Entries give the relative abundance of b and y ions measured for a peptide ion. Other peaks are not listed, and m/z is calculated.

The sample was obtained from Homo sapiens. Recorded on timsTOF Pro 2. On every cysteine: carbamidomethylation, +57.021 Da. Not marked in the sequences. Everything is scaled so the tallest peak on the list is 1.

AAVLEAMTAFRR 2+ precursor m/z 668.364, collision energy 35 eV
1) 242.150, int 1.000 <b3+>
2) 355.234, int 0.697 <b4+>
3) 484.277, int 0.393 <b5+>
4) 549.326, int 0.820 <y4+>
5) 555.314, int 0.124 <b6+>
6) 650.373, int 0.112 <y5+>
7) 781.414, int 0.483 <y6+>
8) 787.402, int 0.562 <b8+>
9) 852.451, int 0.787 <y7+>
10) 981.493, int 0.978 <y8+>
11) 1094.578, int 0.303 <y9+>
12) 1161.609, int 0.955 <b11+>

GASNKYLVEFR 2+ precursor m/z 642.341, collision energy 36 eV
1) 322.187, int 1.000 <y2+>
2) 451.230, int 0.546 <y3+>
3) 458.236, int 0.598 <b5+>
4) 550.298, int 0.227 <y4+>
5) 621.299, int 0.598 <b6+>
6) 663.382, int 0.546 <y5+>
7) 826.446, int 0.247 <y6+>
8) 954.541, int 0.217 <y7+>
9) 1068.584, int 0.124 <y8+>
10) 1155.616, int 0.680 <y9+>

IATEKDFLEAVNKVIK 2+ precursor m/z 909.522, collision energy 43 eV
1) 359.265, int 0.492 <y3+>
2) 601.403, int 0.388 <y5+>
3) 658.341, int 0.657 <b6+>
4) 771.509, int 0.149 <y7+>
5) 805.409, int 1.000 <b7+>
6) 900.551, int 0.373 <y8+>
7) 918.493, int 0.403 <b8+>
8) 1013.635, int 0.388 <y9+>
9) 1047.536, int 0.791 <b9+>
10) 1331.684, int 0.179 <b12+>

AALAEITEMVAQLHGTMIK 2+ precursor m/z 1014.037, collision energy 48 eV
1) 260.197, int 0.266 <y2+>
2) 327.203, int 0.257 <b4+>
3) 456.245, int 0.449 <b5+>
4) 549.307, int 0.339 <y5+>
5) 569.329, int 0.651 <b6+>
6) 670.377, int 0.422 <b7+>
7) 686.365, int 0.624 <y6+>
8) 799.420, int 0.229 <b8+>
9) 799.449, int 0.431 <y7+>
10) 927.508, int 0.266 <y8+>
11) 930.460, int 0.816 <b9+>
12) 998.545, int 1.000 <y9+>
13) 1029.529, int 0.101 <b10+>
14) 1097.614, int 0.101 <y10+>
15) 1100.566, int 0.449 <b11+>
16) 1228.624, int 0.092 <b12+>
17) 1228.654, int 0.275 <y11+>
18) 1357.697, int 0.110 <y12+>
19) 1458.744, int 0.229 <y13+>

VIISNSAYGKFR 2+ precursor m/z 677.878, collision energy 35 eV
1) 213.160, int 0.250 <b2+>
2) 326.244, int 1.000 <b3+>
3) 527.319, int 0.536 <b5+>
4) 670.367, int 0.607 <y5+>
5) 1029.511, int 0.274 <y9+>
6) 1142.595, int 0.548 <y10+>

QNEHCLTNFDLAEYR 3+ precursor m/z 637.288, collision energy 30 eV
1) 234.116, int 0.795 <y3++>
2) 499.211, int 0.680 <b8++>
3) 538.262, int 1.000 <y4+>
4) 651.346, int 0.731 <y5+>
5) 766.373, int 0.141 <y6+>
6) 913.441, int 0.346 <y7+>
7) 1027.484, int 0.346 <y8+>

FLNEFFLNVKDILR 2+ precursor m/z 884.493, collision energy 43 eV
1) 261.160, int 0.194 <b2+>
2) 288.203, int 0.661 <y2+>
3) 375.203, int 1.000 <b3+>
4) 401.287, int 0.887 <y3+>
5) 504.245, int 0.419 <b4+>
6) 516.314, int 0.355 <y4+>
7) 644.409, int 0.177 <y5+>
8) 651.314, int 0.532 <b5+>
9) 743.477, int 0.613 <y6+>
10) 857.520, int 0.774 <y7+>
11) 911.466, int 0.645 <b7+>
12) 970.604, int 0.177 <y8+>
13) 1117.673, int 0.887 <y9+>
14) 1124.578, int 0.677 <b9+>
15) 1264.741, int 0.177 <y10+>
16) 1393.784, int 0.339 <y11+>
17) 1507.827, int 0.726 <y12+>

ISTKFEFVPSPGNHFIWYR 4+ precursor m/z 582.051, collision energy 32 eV
1) 338.182, int 0.656 <y2+>
2) 524.262, int 1.000 <y3+>
3) 546.772, int 0.688 <y8++>
4) 595.299, int 0.672 <y9++>
5) 637.346, int 0.787 <y4+>
6) 706.377, int 0.197 <b6+>
7) 784.414, int 0.197 <y5+>
8) 853.445, int 0.459 <b7+>
9) 1189.590, int 0.394 <y9+>

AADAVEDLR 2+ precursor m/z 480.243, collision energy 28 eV
1) 258.108, int 0.294 <b3+>
2) 288.203, int 0.987 <y2+>
3) 329.146, int 0.137 <b4+>
4) 403.230, int 0.244 <y3+>
5) 532.273, int 1.000 <y4+>
6) 631.341, int 0.325 <y5+>
7) 702.378, int 0.644 <y6+>
8) 817.405, int 0.894 <y7+>
9) 888.442, int 0.381 <y8+>

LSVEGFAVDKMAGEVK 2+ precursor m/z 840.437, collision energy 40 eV
1) 246.181, int 0.697 <y2+>
2) 429.234, int 1.000 <b4+>
3) 432.245, int 0.763 <y4+>
4) 486.256, int 0.500 <b5+>
5) 503.282, int 0.869 <y5+>
6) 633.324, int 0.605 <b6+>
7) 634.323, int 0.816 <y6+>
8) 704.361, int 0.855 <b7+>
9) 762.418, int 0.540 <y7+>
10) 803.430, int 0.763 <b8+>
11) 877.445, int 0.145 <y8+>
12) 918.457, int 0.316 <b9+>
13) 976.513, int 0.513 <y9+>
14) 1047.550, int 0.421 <y10+>
15) 1177.592, int 0.132 <b11+>
16) 1194.619, int 0.145 <y11+>
17) 1248.629, int 0.132 <b12+>
18) 1251.640, int 0.158 <y12+>
19) 1380.683, int 0.684 <y13+>
20) 1434.693, int 0.290 <b14+>
21) 1533.762, int 0.658 <b15+>

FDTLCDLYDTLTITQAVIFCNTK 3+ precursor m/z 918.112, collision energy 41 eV
1) 522.234, int 1.000 <y4+>
2) 881.455, int 0.412 <y7+>
3) 952.492, int 0.196 <y8+>
4) 1181.598, int 0.804 <y10+>
5) 1458.646, int 0.196 <b12+>

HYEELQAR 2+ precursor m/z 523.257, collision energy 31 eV
1) 487.299, int 1.000 <y4+>
2) 616.341, int 0.590 <y5+>
3) 672.299, int 0.872 <b5+>
4) 745.384, int 0.256 <y6+>
5) 871.394, int 0.692 <b7+>
6) 908.447, int 0.667 <y7+>